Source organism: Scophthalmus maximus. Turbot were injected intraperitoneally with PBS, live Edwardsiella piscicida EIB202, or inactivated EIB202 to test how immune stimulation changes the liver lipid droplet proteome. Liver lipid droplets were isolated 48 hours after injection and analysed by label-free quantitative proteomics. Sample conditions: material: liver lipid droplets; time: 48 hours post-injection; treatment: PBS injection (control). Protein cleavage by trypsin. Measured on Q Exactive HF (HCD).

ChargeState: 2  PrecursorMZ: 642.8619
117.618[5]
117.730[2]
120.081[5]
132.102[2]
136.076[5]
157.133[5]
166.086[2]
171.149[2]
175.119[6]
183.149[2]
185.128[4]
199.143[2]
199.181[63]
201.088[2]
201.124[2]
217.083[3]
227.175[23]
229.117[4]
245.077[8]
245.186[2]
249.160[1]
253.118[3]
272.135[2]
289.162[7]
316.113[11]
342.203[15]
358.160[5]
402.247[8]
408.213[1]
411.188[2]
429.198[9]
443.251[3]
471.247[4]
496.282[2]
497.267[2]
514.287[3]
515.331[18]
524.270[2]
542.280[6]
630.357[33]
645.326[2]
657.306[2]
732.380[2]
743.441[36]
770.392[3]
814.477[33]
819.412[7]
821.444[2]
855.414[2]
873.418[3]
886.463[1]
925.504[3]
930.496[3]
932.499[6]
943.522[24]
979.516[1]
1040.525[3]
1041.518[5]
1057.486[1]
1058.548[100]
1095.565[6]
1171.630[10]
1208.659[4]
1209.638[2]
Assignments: y1 (175.119), y2 (289.162), y3 (402.247), y4 (515.331), y5 (630.357), y6 (743.441), y7 (814.477), y8 (943.522), y9 (1058.548), y10 (1171.630), b2 (227.175), b3 (342.203), b4 (471.247), b5 (542.280), b7 (770.392), y2-NH3 (272.135), y8-H2O (925.504), y9-NH3 (1041.518), b5-H2O (524.270), a2 (199.181), a4 (443.251), a5 (514.287), EA internal (201.088), LD-CO internal (201.124), DE-CO internal (217.083), LD internal (229.117), DE internal (245.077), DEA internal (316.113), LDE internal (358.160), LDEA internal (429.198)
Suggested sequence: LLDEALDLINR [almost certain, 99%]
Calculated mass: 1283.7085 Da; Precursor error: +0.6 ppm; Bond coverage: 10 of 10; Measured neutral mass: 1283.709 Da
Likely interfering peptide: IAQSFGLLYLSSGHYLR [z=3] - b2 (185.128), y6 (732.380), y7 (819.412), y8 (932.499), y9 (1095.565)